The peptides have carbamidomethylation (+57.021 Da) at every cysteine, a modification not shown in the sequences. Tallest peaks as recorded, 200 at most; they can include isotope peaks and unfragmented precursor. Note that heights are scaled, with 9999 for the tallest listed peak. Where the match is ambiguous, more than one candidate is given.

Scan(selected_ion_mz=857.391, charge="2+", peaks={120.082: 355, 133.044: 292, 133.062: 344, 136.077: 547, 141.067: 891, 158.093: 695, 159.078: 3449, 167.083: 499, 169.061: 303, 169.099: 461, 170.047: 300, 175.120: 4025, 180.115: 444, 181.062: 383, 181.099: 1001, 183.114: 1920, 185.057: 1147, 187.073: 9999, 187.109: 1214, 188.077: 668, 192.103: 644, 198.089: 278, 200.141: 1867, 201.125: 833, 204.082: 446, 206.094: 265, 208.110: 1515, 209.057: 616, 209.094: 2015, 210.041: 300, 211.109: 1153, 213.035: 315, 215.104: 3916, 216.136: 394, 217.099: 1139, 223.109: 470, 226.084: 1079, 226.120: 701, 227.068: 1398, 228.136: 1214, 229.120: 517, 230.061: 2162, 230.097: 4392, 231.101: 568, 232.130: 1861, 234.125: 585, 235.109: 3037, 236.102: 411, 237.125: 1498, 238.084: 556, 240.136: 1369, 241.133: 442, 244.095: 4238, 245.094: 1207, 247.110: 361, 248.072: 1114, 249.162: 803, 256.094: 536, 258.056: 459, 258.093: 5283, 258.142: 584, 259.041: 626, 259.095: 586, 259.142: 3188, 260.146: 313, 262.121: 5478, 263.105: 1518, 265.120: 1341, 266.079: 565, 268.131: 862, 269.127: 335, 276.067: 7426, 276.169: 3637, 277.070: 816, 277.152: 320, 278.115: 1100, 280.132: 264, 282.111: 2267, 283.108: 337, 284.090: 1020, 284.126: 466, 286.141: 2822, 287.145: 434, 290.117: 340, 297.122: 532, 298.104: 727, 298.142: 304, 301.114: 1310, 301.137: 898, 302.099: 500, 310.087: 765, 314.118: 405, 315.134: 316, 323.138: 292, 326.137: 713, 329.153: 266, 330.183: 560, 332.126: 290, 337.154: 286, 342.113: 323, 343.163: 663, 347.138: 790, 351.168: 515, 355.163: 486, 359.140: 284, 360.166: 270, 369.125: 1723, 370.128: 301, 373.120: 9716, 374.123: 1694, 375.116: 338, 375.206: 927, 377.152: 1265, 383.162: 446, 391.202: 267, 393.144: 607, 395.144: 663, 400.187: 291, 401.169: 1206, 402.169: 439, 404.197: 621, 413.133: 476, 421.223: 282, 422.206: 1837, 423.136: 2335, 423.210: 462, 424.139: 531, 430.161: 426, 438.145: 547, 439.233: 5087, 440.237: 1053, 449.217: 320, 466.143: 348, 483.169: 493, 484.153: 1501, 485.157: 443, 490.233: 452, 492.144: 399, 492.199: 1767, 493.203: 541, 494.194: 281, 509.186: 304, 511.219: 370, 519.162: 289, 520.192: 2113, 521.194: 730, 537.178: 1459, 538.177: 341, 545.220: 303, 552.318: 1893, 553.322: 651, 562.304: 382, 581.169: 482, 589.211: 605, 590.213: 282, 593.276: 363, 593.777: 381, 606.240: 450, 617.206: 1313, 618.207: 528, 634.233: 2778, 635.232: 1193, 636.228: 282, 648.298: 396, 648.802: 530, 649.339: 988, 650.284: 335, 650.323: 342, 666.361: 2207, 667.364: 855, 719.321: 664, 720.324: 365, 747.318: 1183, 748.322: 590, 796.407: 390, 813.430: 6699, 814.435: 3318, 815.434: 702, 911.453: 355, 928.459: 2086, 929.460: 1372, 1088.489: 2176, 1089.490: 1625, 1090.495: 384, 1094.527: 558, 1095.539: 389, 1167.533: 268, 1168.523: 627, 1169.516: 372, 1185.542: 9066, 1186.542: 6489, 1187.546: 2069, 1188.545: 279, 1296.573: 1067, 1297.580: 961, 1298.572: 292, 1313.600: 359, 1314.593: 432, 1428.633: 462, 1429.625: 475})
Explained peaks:
- y(1), 175.120
- y(2), 276.169
- y(3), 439.233
- y(4), 552.318
- y(5), 666.361
- y(6), 813.430
- y(7), 928.459
- y(8), 1088.489
- y(9), 1185.542
- y(9)^2, 593.276
- y(10), 1313.600
- y(11), 1428.633
- b(2), 187.073
- b(3), 286.141
- b(4), 401.169
- y(1)-NH3, 158.093
- y(2)-NH3, 259.142
- y(3)-H2O, 421.223
- y(3)-NH3, 422.206
- y(5)-NH3, 649.339
- y(6)-NH3, 796.407
- y(9)-H2O, 1167.533
- y(9)-NH3, 1168.523
- y(10)-NH3, 1296.573
- y(10)-H2O^2, 648.298
- b(2)-H2O, 169.061
- b(3)-H2O, 268.131
- b(4)-H2O, 383.162
- b(5)-H2O, 511.219
- a(2), 159.078
- int VDQ, 343.163
- int PCD, 373.120
- int FNI, 375.206
- int NIY, 391.202
- int CDF, 423.136
- int DFNI, 490.233
- int PCDF, 520.192
- int CDFN, 537.178
- int PCDFN, 634.233
- int PCDFNI, 747.318
- imm. F, 120.082
- imm. C(cam), 133.044
- imm. Y, 136.077
- b(2) 13C, 188.077
- y(2)-NH3 13C, 260.146
- b(3) 13C, 287.145
- int PCD 13C, 374.123
- b(4) 13C, 402.169
- y(3)-NH3 13C, 423.210
- int CDF 13C, 424.139
- y(3) 13C, 440.237
- int PCDF 13C, 521.194
- int CDFN 13C, 538.177
- y(4) 13C, 553.322
- y(9)^2 13C, 593.777
- int PCDFN 13C, 635.232
- y(10)-H2O^2 13C, 648.802
- y(5) 13C, 667.364
- int PCDFNI 13C, 748.322
- y(6) 13C, 814.435
- y(6) 13C2, 815.434
- y(7) 13C, 929.460
- y(8) 13C, 1089.490
- y(8) 13C2, 1090.495
- y(9)-NH3 13C, 1169.516
- y(9) 13C, 1186.542
- y(9) 13C2, 1187.546
- y(9) 13C3, 1188.545
- y(10)-NH3 13C, 1297.580
- y(10)-NH3 13C2, 1298.572
- y(10) 13C, 1314.593
- y(11) 13C, 1429.625
Leading candidate: GEVDQPCDFNIYTR (secure)
Mods: only the fixed ones | Theoretical neutral mass: 1712.7464 Da | Bonds covered: 12 of 13 | Protein's organism: Mytilus galloprovincialis | Order not fixed by the main ion series: G1-E2

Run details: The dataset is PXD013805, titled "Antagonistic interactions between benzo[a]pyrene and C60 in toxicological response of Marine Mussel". Source species: Mytilus galloprovincialis. Sample details: material: digestive gland. The proteins had been digested by trypsin. Mass spectrometer used: LTQ Orbitrap Velos.